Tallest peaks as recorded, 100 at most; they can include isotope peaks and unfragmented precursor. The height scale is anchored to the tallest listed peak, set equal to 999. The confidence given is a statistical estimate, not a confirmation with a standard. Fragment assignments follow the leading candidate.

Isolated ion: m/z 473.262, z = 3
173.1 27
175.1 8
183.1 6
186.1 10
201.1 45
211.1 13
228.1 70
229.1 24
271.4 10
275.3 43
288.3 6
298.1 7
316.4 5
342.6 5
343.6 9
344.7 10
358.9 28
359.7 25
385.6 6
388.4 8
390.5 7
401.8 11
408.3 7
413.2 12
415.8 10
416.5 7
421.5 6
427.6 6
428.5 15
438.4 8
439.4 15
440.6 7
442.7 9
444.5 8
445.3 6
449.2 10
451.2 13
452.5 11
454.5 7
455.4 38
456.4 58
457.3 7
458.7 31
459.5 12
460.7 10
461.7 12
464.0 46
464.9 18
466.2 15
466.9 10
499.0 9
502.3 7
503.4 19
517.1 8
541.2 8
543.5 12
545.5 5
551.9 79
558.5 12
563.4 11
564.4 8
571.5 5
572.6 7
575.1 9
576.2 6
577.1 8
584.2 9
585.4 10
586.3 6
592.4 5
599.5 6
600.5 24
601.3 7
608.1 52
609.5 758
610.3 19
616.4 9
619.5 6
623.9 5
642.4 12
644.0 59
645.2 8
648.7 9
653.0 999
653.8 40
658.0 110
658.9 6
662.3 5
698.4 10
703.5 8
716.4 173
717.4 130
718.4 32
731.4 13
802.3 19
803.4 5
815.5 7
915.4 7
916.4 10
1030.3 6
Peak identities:
- a2, 173.1
- b2, 201.1
- y2, 275.3
- y10++, 551.9
- y11-H2O++, 600.5
- y11++, 609.5
- y12-H2O++, 644.0
- y12++, 653.0
Best match: ISDWTGAAILDKK 99%
Mods: none; Formula: C64H104N16O20; Theoretical neutral mass: 1416.7613 Da; Share of listed intensity explained: 57%; Bond coverage: 4 of 12; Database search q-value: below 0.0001; Species: Bemisia tabaci; Neutral mass: 1416.764 Da; Residues the ladder does not order: W4-D11

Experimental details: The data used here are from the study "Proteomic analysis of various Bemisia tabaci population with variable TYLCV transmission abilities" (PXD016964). The origin of the sample is Bemisia tabaci. Adults ground in liquid nitrogen, TCA-acetone precipitation, urea solubilisation, DTT reduction, MMTS blocking, trypsin digestion, SPE desalting; nanoLC C18 on LTQ Orbitrap Velos, top-10 DDA, triplicate injections with blanks. Sample details: material: whole adult insects; medium: cotton seedlings. Cleavage enzyme: trypsin. Recorded on LTQ Orbitrap Velos. Fragment m/z values are accurate only to about 0.5.